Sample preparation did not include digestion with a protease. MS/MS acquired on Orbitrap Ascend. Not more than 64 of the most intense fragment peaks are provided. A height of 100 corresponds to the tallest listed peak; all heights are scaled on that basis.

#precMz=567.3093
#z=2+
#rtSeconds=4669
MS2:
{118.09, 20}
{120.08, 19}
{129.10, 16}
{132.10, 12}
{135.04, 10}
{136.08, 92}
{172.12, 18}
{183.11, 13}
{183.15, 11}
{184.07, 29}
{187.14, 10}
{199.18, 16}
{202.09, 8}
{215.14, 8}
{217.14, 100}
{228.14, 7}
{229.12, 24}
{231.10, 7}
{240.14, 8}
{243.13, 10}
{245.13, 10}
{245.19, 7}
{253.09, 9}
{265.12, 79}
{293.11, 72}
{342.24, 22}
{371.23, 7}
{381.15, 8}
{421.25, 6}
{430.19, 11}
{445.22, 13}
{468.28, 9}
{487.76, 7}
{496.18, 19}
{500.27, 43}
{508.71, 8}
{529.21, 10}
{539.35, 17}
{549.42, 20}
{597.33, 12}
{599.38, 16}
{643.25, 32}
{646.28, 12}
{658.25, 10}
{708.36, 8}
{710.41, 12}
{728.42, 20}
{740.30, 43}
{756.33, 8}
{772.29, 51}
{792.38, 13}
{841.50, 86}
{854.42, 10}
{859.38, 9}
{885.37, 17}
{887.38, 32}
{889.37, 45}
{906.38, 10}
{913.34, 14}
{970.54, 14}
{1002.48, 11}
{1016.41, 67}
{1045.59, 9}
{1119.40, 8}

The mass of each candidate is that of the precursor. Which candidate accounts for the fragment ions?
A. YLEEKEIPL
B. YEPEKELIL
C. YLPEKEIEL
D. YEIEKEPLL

Final answer: D, YEIEKEPLL. How many b and y ions does each candidate match? 6 for A, 7 for B, 2 for C and 11 for D.

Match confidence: near certain, 99%
What each peak is:
* 132.10 = y1
* 136.08 = imm(Y)
* 245.19 = y2
* 265.12 = a2
* 293.11 = b2
* 342.24 = y3
* 371.23 = int. IEK
* 421.25 = y7(2+)
* 445.22 = b7(2+)
* 468.28 = int. KEPL
* 500.27 = int. EIEK
* 599.38 = y5
* 710.41 = y6-18
* 728.42 = y6
* 792.38 = b6
* 841.50 = y7
* 970.54 = y8
Probably co-isolated: MLNEHDFEV (2+, m/z 567.25): y1 118.09, b2 245.13, y5 646.28, b6 740.30, b7 887.38, y7 889.37, b8 1016.41